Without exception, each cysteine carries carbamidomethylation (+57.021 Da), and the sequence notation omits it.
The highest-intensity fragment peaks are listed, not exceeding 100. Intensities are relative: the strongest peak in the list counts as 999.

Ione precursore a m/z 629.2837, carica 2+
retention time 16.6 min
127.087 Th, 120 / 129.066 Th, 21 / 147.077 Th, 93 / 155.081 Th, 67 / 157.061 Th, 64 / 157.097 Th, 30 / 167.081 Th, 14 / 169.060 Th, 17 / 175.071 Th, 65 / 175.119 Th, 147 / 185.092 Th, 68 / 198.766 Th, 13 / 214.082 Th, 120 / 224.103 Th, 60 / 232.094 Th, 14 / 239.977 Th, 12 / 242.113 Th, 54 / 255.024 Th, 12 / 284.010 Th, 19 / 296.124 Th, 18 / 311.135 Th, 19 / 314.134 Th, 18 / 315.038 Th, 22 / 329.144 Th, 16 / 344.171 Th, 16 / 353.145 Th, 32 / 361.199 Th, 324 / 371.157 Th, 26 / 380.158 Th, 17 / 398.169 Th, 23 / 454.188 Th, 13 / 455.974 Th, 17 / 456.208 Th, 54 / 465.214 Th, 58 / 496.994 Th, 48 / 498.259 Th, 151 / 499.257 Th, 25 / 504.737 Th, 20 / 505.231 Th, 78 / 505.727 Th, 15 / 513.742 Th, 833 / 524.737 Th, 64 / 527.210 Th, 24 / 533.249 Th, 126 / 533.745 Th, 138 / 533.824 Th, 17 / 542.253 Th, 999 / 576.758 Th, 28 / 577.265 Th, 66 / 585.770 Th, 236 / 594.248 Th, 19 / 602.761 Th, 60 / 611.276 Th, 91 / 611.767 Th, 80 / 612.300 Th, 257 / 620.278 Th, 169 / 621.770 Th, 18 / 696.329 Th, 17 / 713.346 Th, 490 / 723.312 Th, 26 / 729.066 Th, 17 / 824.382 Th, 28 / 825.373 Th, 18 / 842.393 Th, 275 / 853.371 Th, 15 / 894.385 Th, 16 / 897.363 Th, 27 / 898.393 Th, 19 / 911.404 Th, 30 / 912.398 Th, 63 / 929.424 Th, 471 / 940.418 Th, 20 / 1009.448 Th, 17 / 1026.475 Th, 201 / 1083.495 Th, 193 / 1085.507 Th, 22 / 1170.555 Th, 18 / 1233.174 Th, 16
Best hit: SSGPSETNHWR
Match probability: 99%
Modified residues: none; Chemical formula: C52H76N18O19; Theoretical neutral mass: 1256.5534 Da; Bonds covered: 10 of 10; Taxon: Homo sapiens; Order not fixed by the main ion series: none
Peak labels:
y9²⁺ 542.253
y8²⁺ 513.742
y5 713.346
y7 929.424
y2 361.199
y6 842.393
y4 612.300
y10²⁺ 585.770
y8 1026.475
y9 1083.495
precursor-H2O²⁺ 620.278
y3 498.259
y1 175.119
y9-NH3²⁺ 533.745
y9-H2O²⁺ 533.249
b3-H2O 214.082
internal GP-CO 127.087
a2 147.077
y8-NH3²⁺ 505.231
internal PS 185.092
internal GP 155.081
y10-NH3²⁺ 577.265
b2 175.071
b2-H2O 157.061
y7-NH3 912.398
internal SGP-H2O 224.103
y7²⁺ 465.214
internal SGP 242.113
y7-H2O²⁺ 456.208
internal PS-CO 157.097
y7-H2O 911.404
y10-H2O²⁺ 576.758
y6-H2O 824.382
b9 897.363
internal GPSE 371.157
b6-H2O 527.210
b5-H2O 398.169
y8-H2O²⁺ 504.737
b4-H2O 311.135
y6-NH3 825.373
internal PSE 314.134
internal PSE-H2O 296.124
y5-NH3 696.329
y8-NH3 1009.448
y2-NH3 344.171
b4 329.144
internal PS-H2O 167.081
b3 232.094

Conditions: The sample under study is from Homo sapiens. How were the ions fragmented? By HCD.